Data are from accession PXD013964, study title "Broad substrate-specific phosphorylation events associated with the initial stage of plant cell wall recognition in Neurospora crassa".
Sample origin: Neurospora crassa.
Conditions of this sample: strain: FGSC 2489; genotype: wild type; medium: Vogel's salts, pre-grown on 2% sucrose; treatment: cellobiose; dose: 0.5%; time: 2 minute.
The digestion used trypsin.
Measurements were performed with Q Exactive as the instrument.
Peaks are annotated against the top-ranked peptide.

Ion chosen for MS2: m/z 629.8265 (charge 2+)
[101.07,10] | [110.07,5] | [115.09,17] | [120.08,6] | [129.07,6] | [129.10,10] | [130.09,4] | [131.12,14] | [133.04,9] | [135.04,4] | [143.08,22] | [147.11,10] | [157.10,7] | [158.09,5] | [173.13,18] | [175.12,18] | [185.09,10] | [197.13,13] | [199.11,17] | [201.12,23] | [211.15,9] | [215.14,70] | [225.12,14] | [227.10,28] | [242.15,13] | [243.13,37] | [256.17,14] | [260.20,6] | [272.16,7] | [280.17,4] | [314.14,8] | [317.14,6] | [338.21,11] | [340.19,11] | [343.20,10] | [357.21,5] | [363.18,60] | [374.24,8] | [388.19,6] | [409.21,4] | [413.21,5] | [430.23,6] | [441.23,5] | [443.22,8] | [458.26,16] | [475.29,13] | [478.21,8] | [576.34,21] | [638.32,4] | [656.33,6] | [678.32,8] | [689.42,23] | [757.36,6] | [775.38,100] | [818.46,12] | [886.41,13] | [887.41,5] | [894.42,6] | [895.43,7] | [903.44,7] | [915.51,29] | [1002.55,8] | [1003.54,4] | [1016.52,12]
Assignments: y1 175.12, y3 363.18, y4 478.21, y6 678.32, y7 775.38, y7^2 388.19, y8 903.44, y9 1016.52, b2 243.13, y1-NH3 158.09, y7-H2O 757.36, y8-NH3 886.41, y8-H2O^2 443.22, b2-H2O 225.12, b3-H2O 338.21, a2 215.14, int(TV-CO) 173.13, int(PT) 199.11, int(TV) 201.12, int(LQ) 242.15, int(PTVD) 413.21, Q immonium 101.07
Possible sequences:
1) EILQPTVDGMR (0.99)
Modifications: none; Elemental formula: C53H91N15O18S; Calculated mass: 1257.6387 Da; Intensity explained: 53%; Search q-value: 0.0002; Source protein: Phosphoribosylformylglycinamidine cyclo-ligase (NCU00177, Q7RXB0); Precursor neutral mass: 1257.638 Da